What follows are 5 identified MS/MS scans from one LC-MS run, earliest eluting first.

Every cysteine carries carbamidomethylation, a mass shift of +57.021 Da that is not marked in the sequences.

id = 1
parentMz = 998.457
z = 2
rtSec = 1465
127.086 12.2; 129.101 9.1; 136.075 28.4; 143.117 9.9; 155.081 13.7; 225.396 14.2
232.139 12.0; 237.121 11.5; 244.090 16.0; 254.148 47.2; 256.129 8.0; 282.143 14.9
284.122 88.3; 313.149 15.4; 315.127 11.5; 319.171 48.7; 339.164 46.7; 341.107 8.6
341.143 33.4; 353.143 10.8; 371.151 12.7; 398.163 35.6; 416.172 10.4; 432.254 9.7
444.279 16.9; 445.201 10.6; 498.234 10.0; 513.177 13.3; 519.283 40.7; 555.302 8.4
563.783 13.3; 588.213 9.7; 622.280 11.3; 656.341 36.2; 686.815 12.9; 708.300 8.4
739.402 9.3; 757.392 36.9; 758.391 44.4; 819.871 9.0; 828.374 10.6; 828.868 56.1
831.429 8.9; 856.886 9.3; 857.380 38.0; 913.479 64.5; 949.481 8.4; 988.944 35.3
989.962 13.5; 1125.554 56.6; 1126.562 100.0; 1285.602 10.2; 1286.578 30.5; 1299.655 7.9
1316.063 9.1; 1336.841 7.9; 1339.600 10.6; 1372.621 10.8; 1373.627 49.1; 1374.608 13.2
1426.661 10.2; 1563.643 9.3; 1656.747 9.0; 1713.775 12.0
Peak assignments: 232.14 (y2 +GR); 319.17 (y3 +S); 432.25 (y4 +I); 519.28 (y5 +S); 656.34 (y6 +H); 757.39 (y7 +T); 913.48 (y9 +GV); 1125.55 (y11 +PD); 1285.60 (y12 +C); 1372.62 (y13 +S); 686.82 (y13^2); 828.37 (y16^2 +PGE); 856.89 (y17^2 +G); 819.87 (y16-NH3^2); 284.12 (internal PGE); 341.14 (internal GPGE)
Call: [Acetyl]-QIGPGESCPDGVTHSISGR
Confidence in the match: 90%
Residues the ladder does not order: Q1-I2, P4-E6, P9-D10, G11-V12, G18-R19

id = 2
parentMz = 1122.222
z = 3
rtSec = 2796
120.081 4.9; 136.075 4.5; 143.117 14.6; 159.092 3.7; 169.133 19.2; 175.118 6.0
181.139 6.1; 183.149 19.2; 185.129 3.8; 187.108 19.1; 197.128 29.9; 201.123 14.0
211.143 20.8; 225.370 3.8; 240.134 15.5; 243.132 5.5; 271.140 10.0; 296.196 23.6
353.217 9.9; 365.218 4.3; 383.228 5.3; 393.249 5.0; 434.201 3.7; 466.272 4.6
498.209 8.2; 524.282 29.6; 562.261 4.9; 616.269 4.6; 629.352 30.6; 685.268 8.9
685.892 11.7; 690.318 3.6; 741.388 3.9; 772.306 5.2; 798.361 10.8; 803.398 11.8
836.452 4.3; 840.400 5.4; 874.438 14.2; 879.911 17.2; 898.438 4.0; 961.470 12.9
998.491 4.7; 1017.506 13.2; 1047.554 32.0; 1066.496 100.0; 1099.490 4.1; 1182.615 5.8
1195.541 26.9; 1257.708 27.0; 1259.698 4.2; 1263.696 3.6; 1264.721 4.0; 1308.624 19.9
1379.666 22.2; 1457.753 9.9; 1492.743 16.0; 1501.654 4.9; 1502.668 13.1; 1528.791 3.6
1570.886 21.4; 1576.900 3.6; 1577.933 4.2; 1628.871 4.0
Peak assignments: 175.12 (y1 +R); 498.21 (y3 +YC); 840.40 (y7); 1066.50 (y9 +PE); 1195.54 (y10 +E); 1308.62 (y11 +L); 1379.67 (y12 +A); 1492.74 (y13 +I); 271.14 (b3 +QAA); 434.20 (b4 +Y); 562.26 (b5 +Q); 690.32 (b7 +AG); 803.40 (b8 +L); 874.44 (b9 +A); 961.47 (b10 +S); 616.27 (b6-NH3); 136.08 (Imm-Y)
Call: QAAYQAGLASPENSEQLIIALEPEAASIYCR as its M+1 isotope
Confidence in the match: 85%
Residues the ladder does not order: Q1-A3, A6-G7, P11-I18, P23-E24, A25-I28, Y29-C30

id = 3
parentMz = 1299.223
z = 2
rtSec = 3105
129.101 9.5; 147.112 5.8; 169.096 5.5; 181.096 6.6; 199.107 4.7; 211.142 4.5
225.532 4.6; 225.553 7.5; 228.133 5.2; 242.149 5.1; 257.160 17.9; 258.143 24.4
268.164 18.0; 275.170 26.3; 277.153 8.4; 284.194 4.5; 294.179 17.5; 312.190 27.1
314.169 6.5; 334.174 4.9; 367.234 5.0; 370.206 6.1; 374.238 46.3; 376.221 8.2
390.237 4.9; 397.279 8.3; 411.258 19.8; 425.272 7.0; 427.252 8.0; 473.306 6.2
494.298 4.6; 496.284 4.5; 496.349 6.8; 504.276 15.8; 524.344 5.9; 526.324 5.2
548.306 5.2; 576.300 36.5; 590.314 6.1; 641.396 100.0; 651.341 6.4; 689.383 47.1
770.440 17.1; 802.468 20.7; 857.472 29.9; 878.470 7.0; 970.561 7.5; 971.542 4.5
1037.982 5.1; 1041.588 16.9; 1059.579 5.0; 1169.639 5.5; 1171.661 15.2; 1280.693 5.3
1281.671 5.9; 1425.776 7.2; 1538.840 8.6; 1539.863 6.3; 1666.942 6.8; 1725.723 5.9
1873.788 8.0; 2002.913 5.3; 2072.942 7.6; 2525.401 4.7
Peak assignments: 147.11 (y1 +K); 275.17 (y2 +Q); 374.24 (y3 +V); 473.31 (y4 +V); 641.40 (y6 +PA); 770.44 (y7 +E); 857.47 (y8 +S); 970.56 (y9 +L); 1041.59 (y10 +A); 1169.64 (y11 +Q); 1425.78 (y13 +QQ); 1538.84 (y14 +L); 277.15 (b2 +IY); 376.22 (b3 +V); 576.30 (b5 +AE); 689.38 (b6 +L); 802.47 (b7 +I); 1171.66 (b10 +QQL); 129.10 (y1-H2O); 257.16 (y2-H2O); 258.14 (y2-NH3); 548.31 (a5); 169.10 (internal PA); 228.13 (internal VQ); 242.15 (internal IQ); 268.16 (internal PAV); 314.17 (internal AEL); 334.17 (internal YVA); 367.23 (internal PAVV); 370.21 (internal IQQ); 427.25 (internal AELI)
Call: IYVAELIQQLQQQALSEPAVVQK as its M+1 isotope
Confidence in the match: 90%
Residues the ladder does not order: I1-Y2, A4-E5, P18-A19

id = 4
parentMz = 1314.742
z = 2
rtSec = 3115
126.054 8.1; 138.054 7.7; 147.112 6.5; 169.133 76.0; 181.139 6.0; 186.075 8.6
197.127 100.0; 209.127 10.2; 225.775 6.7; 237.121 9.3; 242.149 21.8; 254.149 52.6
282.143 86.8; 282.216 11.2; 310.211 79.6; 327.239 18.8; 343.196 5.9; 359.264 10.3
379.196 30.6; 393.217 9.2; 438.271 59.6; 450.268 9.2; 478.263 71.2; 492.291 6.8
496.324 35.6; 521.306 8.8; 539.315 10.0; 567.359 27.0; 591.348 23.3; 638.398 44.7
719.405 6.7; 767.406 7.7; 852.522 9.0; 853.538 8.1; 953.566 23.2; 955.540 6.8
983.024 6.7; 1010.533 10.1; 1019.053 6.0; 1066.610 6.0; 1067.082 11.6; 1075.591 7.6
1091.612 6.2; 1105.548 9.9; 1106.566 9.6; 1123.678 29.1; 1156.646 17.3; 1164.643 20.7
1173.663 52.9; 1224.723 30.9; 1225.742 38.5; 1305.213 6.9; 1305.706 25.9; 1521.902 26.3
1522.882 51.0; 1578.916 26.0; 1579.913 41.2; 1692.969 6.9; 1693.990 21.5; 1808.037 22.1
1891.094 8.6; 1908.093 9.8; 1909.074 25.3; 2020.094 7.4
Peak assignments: 147.11 (y1 +K); 359.26 (y3 +LV); 496.32 (y4 +H); 567.36 (y5 +A); 638.40 (y6 +A); 852.52 (y8 +TI); 953.57 (y9 +T); 1123.68 (y11 +GL); 1224.72 (y12 +T); 1521.90 (y15 +PSL); 1578.92 (y16 +G); 1692.97 (y17 +N); 1164.64 (y23-NH3^2); 310.21 (internal IPV); 343.20 (internal LQT); 438.27 (internal PVLQ); 539.32 (internal PVLQT); 1579.91 (y16 M+1)
Call: [Acetyl]-QIPVLQTNNGPSLTGLTTIAAHLVK
Confidence in the match: 99%
Residues the ladder does not order: Q1-N8, P11-L13, G15-L16, T18-I19, L23-V24

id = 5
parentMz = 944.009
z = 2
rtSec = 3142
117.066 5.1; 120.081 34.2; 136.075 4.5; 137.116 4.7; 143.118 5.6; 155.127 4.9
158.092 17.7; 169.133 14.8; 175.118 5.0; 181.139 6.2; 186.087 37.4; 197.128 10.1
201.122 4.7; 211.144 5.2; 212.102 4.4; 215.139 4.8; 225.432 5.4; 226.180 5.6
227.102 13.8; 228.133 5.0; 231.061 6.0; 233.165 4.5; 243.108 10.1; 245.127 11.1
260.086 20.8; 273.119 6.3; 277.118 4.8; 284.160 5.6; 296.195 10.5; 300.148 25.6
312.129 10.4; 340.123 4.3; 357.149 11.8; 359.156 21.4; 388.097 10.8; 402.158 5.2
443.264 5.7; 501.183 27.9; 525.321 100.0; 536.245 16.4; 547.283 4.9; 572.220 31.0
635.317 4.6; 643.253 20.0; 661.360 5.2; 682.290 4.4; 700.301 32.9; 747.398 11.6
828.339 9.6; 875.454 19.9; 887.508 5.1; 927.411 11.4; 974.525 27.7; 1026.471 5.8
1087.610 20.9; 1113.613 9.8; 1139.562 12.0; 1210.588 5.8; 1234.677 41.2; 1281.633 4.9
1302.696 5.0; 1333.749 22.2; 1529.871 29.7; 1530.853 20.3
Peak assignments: 175.12 (y1 +R); 547.28 (y5); 747.40 (y7 +SL); 875.45 (y8 +Q); 974.53 (y9 +V); 1087.61 (y10 +I); 1234.68 (y11 +F); 1333.75 (y12 +V); 1529.87 (y14 +PV); 186.09 (b2 +NA); 243.11 (b3 +G); 357.15 (b4 +N); 340.12 (b4-NH3); 536.25 (b6-NH3); 635.32 (b7-NH3); 158.09 (a2); 296.20 (internal PVV); 443.26 (internal PVVF); 120.08 (Imm-F)
Call: NAGNPVVFIVQSLSSTPR as its M+1 isotope
Confidence in the match: 90%
Residues the ladder does not order: N1-A2, P5-V6, S12-L13, S14-P17

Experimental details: Sampled organism(s): Homo sapiens. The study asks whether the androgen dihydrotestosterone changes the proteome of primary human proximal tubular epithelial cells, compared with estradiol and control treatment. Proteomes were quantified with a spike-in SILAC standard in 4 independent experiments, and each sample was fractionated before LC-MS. Experimental condition: material: primary proximal tubular epithelial cells; method: SILAC spike-in (heavy reference), Q Exactive. Fragmented by HCD.